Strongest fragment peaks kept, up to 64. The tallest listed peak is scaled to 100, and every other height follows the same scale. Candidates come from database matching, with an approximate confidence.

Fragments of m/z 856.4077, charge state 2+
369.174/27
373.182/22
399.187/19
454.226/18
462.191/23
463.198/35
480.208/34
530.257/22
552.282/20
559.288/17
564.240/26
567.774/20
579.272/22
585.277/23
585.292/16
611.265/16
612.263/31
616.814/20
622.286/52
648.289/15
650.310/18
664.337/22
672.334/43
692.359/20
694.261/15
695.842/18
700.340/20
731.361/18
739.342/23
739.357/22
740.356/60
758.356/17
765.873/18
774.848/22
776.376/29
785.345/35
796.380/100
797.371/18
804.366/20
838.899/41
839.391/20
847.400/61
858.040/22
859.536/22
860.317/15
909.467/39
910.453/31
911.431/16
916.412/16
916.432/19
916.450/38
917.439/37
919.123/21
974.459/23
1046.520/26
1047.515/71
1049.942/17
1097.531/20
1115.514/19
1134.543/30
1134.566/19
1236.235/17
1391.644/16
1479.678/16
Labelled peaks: 585.292 -> y5; 739.357 -> y7; 796.380 -> y8; 909.467 -> y9; 1046.520 -> y10; 616.814 -> y12(2+); 731.361 -> y14(2+); 480.208 -> b4; 579.272 -> b5; 916.450 -> b8; 1391.644 -> b13; 672.334 -> y13-17(2+); 765.873 -> y15-18(2+); 462.191 -> b4-18; 648.289 -> b6-18; 785.345 -> b7-18; 774.848 -> b15-17(2+); 847.400 -> parent-18(2+)
Top candidate: YSTQVSHIGPGTYSSK
ID confidence: almost certain
Modified residues: none
Calculated monoisotopic mass: 1710.8213 Da
Mass error: -11.9 ppm
Share of listed intensity explained: 33%
Cleavages seen: 9 of 15
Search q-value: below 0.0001
Precursor neutral mass: 1710.801 Da
Residues whose order the peaks leave open: Y1-S2, T3-Q4, P10-G11, T12-Y13, S14-K16

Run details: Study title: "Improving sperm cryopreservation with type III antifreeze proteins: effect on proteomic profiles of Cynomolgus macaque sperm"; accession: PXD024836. The study asks how antifreeze protein III (AFP III) protects cynomolgus macaque sperm during cryopreservation. Sperm proteomes of three groups were compared: fresh sperm, sperm frozen-thawed without AFP III, and sperm frozen-thawed with 0.1 µg/ml AFP III. Washed sperm were sonicated in lysis buffer, and protein was quantified by BCA and digested with trypsin. Peptides were separated on a 25 cm C18 column with a nanoElute UHPLC and analysed label-free on a timsTOF Pro in PASEF mode. Recorded for this sample: organism: Macaca fascicularis; material: sperm. Proteins were subjected to digestion with trypsin. Analysis was carried out on timsTOF Pro.